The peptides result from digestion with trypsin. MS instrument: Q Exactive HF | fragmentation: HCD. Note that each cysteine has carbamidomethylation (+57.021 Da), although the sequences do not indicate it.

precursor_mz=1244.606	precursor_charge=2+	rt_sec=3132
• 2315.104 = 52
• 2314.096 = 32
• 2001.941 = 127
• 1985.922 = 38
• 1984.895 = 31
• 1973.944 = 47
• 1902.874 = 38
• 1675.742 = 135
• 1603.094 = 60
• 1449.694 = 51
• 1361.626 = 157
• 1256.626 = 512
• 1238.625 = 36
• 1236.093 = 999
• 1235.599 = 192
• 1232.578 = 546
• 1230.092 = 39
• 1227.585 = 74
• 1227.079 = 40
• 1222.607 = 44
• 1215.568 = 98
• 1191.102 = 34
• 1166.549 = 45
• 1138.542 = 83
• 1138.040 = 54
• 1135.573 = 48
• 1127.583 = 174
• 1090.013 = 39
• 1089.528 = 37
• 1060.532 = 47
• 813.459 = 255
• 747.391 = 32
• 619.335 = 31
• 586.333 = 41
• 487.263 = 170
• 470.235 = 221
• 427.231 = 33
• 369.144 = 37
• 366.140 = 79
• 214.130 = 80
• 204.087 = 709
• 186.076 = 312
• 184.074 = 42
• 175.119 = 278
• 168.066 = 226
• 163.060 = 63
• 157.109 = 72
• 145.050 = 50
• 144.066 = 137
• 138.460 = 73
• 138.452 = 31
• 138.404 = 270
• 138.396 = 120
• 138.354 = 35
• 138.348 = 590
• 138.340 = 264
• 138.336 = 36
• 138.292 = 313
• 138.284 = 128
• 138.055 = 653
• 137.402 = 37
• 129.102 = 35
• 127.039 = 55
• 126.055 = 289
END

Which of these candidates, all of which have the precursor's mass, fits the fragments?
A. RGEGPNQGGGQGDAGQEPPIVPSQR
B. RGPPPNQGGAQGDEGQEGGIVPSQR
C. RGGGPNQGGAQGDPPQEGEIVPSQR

Final answer: B, RGPPPNQGGAQGDEGQEGGIVPSQR.

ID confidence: confident
Annotated peaks: {"175.119": "y1", "487.263": "y4", "586.333": "y5", "813.459": "y8", "1127.583": "y11", "1256.626": "y12", "1138.040": "y23²⁺", "1166.549": "y24²⁺", "214.130": "b2", "619.335": "b6", "747.391": "b7", "1060.532": "b11", "1232.578": "b13", "1361.626": "b14", "1675.742": "b17", "1902.874": "b20", "2001.941": "b21", "2314.096": "b24", "157.109": "y1-H2O", "470.235": "y4-NH3", "1238.625": "y12-H2O", "1973.944": "a21", "1235.599": "precursor-H2O²⁺", "1236.093": "precursor-NH3²⁺", "1138.542": "y23²⁺ iso1", "2315.104": "b24 iso1"}